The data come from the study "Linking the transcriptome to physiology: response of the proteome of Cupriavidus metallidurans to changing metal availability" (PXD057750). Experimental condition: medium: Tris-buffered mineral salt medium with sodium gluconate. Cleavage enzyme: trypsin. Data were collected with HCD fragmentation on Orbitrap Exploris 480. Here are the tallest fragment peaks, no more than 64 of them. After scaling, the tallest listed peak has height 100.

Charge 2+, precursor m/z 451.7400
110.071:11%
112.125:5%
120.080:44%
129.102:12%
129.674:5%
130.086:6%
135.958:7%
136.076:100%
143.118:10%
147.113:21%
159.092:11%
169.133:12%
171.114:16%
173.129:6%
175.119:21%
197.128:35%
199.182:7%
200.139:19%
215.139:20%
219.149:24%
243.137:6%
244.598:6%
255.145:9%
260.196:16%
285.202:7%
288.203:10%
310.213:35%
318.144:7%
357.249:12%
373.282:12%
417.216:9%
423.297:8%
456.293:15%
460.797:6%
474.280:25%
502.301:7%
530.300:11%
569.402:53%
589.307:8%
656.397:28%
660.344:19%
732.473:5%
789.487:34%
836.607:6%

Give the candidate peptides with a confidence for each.
1. ELADWLR | 98%

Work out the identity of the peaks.
mz,ion
159.092,imm(W)
175.119,y1
215.139,a2
243.137,b2
288.203,y2
474.280,y3
589.307,y4
660.344,y5
Likely also present: IGYPVLLK, charge 2, m/z 451.79; its peaks: y1 147.113, b2 171.114, y2 260.196, y3 373.282, b5 530.300, y5 569.402, y7 789.487